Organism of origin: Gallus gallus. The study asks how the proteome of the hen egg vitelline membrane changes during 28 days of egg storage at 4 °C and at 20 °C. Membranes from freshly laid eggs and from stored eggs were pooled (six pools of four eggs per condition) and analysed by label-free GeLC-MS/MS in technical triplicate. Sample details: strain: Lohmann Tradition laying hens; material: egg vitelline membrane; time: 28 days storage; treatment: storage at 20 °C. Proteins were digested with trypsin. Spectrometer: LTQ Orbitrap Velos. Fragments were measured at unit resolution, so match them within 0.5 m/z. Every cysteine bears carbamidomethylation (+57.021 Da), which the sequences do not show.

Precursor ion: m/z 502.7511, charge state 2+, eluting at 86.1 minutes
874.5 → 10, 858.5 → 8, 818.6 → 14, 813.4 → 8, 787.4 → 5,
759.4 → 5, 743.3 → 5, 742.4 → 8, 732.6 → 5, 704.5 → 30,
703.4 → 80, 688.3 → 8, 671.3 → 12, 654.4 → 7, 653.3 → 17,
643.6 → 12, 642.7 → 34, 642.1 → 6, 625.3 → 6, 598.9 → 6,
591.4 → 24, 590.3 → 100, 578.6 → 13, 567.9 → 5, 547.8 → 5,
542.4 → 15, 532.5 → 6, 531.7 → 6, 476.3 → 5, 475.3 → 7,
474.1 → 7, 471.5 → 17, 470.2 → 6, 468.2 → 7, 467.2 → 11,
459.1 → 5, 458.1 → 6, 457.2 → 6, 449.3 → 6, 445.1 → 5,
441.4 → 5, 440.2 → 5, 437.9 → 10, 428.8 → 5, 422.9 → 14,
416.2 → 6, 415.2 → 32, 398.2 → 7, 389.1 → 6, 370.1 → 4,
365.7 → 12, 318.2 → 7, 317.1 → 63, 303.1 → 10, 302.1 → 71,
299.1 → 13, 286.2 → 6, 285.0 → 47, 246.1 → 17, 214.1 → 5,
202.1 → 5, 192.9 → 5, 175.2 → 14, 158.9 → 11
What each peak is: 175.2 = y1, 246.1 = y2, 299.1 = y3-H2O, 302.1 = b2, 317.1 = y3, 415.2 = b3, 416.2 = b3 isotope, 590.3 = y5, 591.4 = y5 isotope, 688.3 = b5, 703.4 = y6, 704.5 = y6 isotope, 759.4 = b6, 818.6 = y7
Best candidate: WDISWAAR
Conf.: 0.99
Modifications: none
Chemical formula: C47H65N13O12
Precursor error: +0.1 ppm
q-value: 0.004
Species: Gallus gallus
Neutral mass: 1003.488 Da
Termini: one end was not made by the enzyme
Order not fixed by the main ion series: S4-W5